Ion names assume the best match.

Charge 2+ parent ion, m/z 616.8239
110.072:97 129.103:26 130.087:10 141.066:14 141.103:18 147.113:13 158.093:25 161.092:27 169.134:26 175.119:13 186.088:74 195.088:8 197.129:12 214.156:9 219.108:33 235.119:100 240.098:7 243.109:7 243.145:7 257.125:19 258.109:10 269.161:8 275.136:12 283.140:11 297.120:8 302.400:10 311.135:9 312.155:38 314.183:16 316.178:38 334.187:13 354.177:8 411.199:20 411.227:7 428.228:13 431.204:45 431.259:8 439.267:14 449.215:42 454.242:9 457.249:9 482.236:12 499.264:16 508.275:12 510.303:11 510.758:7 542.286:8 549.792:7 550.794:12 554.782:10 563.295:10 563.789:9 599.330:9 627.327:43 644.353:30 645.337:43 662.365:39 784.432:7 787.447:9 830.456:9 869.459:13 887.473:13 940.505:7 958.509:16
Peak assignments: 235.119 = b2, 110.072 = immonium H, 186.088 = AN internal, 431.204 = b4-18, 627.327 = b6-18, 645.337 = b6, 449.215 = b4, 312.155 = PVD internal, 316.178 = b3-18, 161.092 = y2, 169.134 = PV-28 internal, 158.093 = AN-28 internal, 257.125 = y3-18, 314.183 = K(gg)A internal, 499.264 = K(gg)ANA internal, 958.509 = b8, 439.267 = PVK(gg) internal, 887.473 = b7, 869.459 = b7-18, 334.187 = b3, 428.228 = K(gg)AN internal, 197.129 = PV internal, 275.136 = y3, 508.275 = PVDPV internal, 510.303 = PVK(gg)A internal, 563.295 = b10-18(2+), 258.109 = y3-17, 563.789 = b10-17(2+), 411.227 = VDPV internal, 784.432 = y7, 940.505 = b8-18
Top hit: HPVDPVK(gg)ANAA
Certainty: confident
Alternatives: -
Modifications: a diglycine remnant of ubiquitin on K7 | Elemental formula: C53H85N17O17 | Theoretical neutral mass: 1231.6309 Da | Error: +1.9 ppm | Matched intensity: 67% | Bond coverage: 7 of 10 | Species: Homo sapiens | Cleavage: one end was not made by the enzyme

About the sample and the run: Source organism: Homo sapiens. Recorded for this sample: strain: U2OS; material: cells; treatment: MG132 (proteasome inhibitor); dose: 10 µM; time: 4 h; medium: DMEM with 10% fetal bovine serum; extract: diGly (K-ε-GG) antibody enrichment; fraction: pool P1. Digestion was done with trypsin. MS instrument: Q Exactive | fragmentation: HCD.